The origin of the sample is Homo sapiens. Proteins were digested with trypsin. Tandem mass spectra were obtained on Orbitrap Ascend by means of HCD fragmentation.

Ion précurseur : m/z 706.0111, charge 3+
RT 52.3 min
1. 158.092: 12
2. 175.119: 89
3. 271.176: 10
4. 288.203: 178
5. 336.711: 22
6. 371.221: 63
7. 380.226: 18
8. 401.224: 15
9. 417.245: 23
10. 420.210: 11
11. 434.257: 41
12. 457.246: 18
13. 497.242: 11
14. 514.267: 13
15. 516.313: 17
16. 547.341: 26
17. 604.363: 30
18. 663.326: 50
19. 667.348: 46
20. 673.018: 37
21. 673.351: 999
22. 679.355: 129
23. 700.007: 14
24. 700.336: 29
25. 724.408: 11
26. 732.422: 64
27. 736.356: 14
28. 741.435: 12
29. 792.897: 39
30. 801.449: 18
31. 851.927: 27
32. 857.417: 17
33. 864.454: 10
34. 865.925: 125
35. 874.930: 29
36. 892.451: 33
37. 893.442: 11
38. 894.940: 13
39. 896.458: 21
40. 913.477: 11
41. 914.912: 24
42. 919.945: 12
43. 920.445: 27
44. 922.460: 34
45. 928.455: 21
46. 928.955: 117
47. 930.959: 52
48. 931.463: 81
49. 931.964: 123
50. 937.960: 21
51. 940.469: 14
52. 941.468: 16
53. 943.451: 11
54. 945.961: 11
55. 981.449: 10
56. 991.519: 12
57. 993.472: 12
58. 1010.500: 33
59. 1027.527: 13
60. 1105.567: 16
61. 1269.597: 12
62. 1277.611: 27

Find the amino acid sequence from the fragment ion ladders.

Charge 3+ and m/z 706.0111 put the neutral mass of the precursor at 2115.011 Da.

The y ions, taken from the C-terminus, build up from water plus a proton (19.018):
y1 175.119: +156.101 = R
y2 288.203: +113.084 = L/I
y3 417.245: +129.042 = E
y4 516.313: +99.068 = V
What is left from the last y ion to MH+: 1599.71 = an unassigned stretch

Series: b; read from: N-terminus; start: a proton (1.007):
b1 434.257: +433.250 = E with the terminal +304.21
b2 547.341: +113.084 = L/I
b3 604.363: +57.022 = G
b4 732.422: +128.059 = Q
b5 892.451: +160.029 = C(+57.02)
b6 991.519: +99.068 = V
b7 1105.567: +114.048 = N
b9 1277.611: +172.044 = a gap that fits D + G (order open)

b 1277.611 plus y 516.313 differs from the neutral mass plus two protons by 323.10 = a gap that fits C(+57.02) + Y (order open)

From these steps alone: (tmtpro)-ELGQC(cam)VN[172.044][323.10]VELR. Mass does not tell L from I, so L stands for either.

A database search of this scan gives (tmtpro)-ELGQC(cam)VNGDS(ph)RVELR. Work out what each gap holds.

GD weighs 172.048, for the gap of 172.044.
S(ph)R weighs 323.099, for the gap of 323.10.
Its calculated mass is 2115.010 Da, and the precursor gives 2115.011.

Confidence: 0.99
Fragment ions: 673.351 = p-H3PO4+++, 288.203 = y2+, 865.925 = b13-H3PO4++, 175.119 = y1+, 732.422 = b4+, 371.221 = y6-H3PO4++, 434.257 = b1+, 792.897 = y14-H3PO4++, 922.460 = b14-H3PO4++, 892.451 = b5+, 604.363 = b3+, 700.336 = p-NH3+++, 1277.611 = b9+, 547.341 = b2+, 914.912 = b13++, 417.245 = y3+, 336.711 = y5++, 457.246 = y8-H3PO4++, 516.313 = y4+, 1105.567 = b7+, 700.007 = p-H2O+++, 736.356 = y13-H3PO4++, 1027.527 = y9-H3PO4+, 514.267 = y9-H3PO4++, 741.435 = y6-H3PO4+, 158.092 = y1-NH3+, 991.519 = b6+, 420.210 = y6++, 913.477 = y8-H3PO4+, 271.176 = y2-NH3+, 864.454 = a5+